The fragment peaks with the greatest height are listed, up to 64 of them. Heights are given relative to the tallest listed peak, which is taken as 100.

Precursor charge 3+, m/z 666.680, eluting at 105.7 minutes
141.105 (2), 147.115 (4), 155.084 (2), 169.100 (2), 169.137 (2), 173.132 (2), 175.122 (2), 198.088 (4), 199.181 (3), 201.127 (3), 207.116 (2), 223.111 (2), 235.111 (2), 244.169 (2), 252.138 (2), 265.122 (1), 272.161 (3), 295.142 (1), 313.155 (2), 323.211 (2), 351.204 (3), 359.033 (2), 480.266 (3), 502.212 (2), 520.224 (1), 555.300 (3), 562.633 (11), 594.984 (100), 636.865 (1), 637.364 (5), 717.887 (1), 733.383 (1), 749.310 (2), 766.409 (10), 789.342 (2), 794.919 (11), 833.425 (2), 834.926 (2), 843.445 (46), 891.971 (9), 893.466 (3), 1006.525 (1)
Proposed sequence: GSAPPGPVPEGQIRVYSMR (90%)
Modified residues: none | Molecular formula: C87H140N26O26S | Theoretical neutral mass: 1997.0153 Da | Backbone bonds with an ion: 7 of 18 | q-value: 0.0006 | Source protein: Glutathione S-transferase omega-1 (Gsto1, O09131) | Residues: 12-30 | Taxon: Mus musculus | Measured neutral mass: 1997.018 Da
Assignments:
* 175.122 = y1
* 198.088 = b3-H2O
* 252.138 = internal PPG
* 295.142 = b4-H2O
* 313.155 = b4
* 351.204 = internal PGPV
* 555.300 = y9++
* 594.984 = y16+++
* 717.887 = y12++
* 766.409 = y13++
* 794.919 = y14++
* 834.926 = y15-NH3++
* 843.445 = y15++
* 891.971 = y16++

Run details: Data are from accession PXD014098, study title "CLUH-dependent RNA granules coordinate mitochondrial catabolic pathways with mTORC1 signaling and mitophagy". The biological source of the sample is Mus musculus. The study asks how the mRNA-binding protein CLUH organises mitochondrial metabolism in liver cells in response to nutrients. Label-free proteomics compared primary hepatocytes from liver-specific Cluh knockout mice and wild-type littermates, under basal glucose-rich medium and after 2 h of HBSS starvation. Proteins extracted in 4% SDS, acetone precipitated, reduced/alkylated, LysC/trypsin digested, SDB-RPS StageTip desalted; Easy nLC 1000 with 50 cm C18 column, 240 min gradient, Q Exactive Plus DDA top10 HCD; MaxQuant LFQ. Sample conditions: material: primary hepatocytes; genotype: liver-specific Cluh knockout. The proteins were cleaved with trypsin. Fragmented by HCD.